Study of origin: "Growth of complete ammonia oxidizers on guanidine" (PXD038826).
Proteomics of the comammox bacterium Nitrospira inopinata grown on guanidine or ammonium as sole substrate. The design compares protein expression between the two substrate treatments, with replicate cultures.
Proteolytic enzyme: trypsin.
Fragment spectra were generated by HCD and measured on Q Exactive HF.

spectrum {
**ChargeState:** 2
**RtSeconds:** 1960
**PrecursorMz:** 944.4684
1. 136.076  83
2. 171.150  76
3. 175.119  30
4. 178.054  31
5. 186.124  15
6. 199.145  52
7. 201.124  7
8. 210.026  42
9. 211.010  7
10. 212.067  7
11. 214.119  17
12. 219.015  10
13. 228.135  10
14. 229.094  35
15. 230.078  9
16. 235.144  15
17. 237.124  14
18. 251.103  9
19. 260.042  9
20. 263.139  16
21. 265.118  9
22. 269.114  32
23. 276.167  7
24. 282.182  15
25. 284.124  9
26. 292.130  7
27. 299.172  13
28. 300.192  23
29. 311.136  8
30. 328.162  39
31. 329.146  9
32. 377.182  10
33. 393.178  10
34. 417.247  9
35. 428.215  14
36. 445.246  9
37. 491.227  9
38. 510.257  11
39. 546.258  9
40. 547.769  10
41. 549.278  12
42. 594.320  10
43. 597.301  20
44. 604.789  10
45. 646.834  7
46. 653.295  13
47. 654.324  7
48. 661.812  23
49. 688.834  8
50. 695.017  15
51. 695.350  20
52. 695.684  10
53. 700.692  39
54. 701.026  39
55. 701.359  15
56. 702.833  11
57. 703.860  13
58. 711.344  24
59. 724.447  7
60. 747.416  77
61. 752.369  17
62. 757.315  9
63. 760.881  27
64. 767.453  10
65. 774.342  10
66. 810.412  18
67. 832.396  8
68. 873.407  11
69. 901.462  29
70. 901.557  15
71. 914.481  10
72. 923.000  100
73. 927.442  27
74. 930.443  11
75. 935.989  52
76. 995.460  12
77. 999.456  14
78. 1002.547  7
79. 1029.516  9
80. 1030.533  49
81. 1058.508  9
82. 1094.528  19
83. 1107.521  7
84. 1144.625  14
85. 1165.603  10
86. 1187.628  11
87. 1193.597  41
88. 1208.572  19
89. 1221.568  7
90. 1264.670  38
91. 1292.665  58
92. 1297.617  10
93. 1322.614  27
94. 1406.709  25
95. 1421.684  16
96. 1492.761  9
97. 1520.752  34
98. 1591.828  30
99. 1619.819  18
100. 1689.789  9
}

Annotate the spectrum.
269.114 y(2) | 1297.617 y(11) | 1689.789 y(14) | 199.145 b(2) | 300.192 b(3) | 747.416 b(6) | 1030.533 b(9) | 1193.597 b(10) | 597.301 b(10)²⁺ | 1292.665 b(11) | 646.834 b(11)²⁺ | 1406.709 b(12) | 703.860 b(12)²⁺ | 1520.752 b(13) | 760.881 b(13)²⁺ | 1619.819 b(14) | 810.412 b(14)²⁺ | 251.103 y(2)-H2O | 282.182 b(3)-H2O | 445.246 b(4)-H2O | 695.350 b(12)-NH3²⁺ | 752.369 b(13)-NH3²⁺ | 171.150 a(2) | 1165.603 a(10) | 1264.670 a(11) | 1492.761 a(13) | 1591.828 a(14) | 284.124 int(PGE) | 328.162 int(VNN) | 377.182 int(YVN) | 393.178 int(TYQ) | 491.227 int(YVNN) | 546.258 int(PGEYV) | 549.278 int(TYQR) | 136.076 immonium Y

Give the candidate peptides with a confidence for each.
VVTYQRPGEYVNNVYS
P(correct): 99%

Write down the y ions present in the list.
y2, y11 and y14.

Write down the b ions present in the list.
b2, b3, b6, b9, b10, b11, b12, b13 and b14.